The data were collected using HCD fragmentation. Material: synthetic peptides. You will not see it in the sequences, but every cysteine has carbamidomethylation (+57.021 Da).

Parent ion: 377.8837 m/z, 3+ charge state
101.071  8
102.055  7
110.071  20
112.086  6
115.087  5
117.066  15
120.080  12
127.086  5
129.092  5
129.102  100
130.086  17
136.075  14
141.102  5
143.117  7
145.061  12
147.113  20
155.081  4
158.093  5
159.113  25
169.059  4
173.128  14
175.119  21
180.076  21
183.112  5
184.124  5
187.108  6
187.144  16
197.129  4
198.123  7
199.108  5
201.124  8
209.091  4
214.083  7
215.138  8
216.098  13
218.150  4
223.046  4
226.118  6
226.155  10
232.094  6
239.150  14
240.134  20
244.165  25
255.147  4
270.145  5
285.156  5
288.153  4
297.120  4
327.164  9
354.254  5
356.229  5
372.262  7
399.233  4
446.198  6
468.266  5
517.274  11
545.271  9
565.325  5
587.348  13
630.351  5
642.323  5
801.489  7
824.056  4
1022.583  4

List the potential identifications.
1. SGSVTLSQKPK [confident, 99%]

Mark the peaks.
147.113 y1+; 244.165 y2+; 372.262 y3+; 587.348 y5+; 801.489 y7+; 145.061 b2+; 232.094 b3+; 129.102 y1-H2O+; 130.086 y1-NH3+; 226.155 y2-H2O+; 354.254 y3-H2O+; 214.083 b3-H2O+; 117.066 a2+; 101.071 Q immonium

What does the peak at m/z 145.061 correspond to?
You are looking at b2+ at m/z 145.061, which corresponds to the first 2 residues (SG), charge 1+.

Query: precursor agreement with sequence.
The calculated m/z comes out at 377.8838, for an error of -0.2 ppm.

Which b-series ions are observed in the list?
b2 and b3.

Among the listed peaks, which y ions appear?
y1, y2, y3, y5 and y7.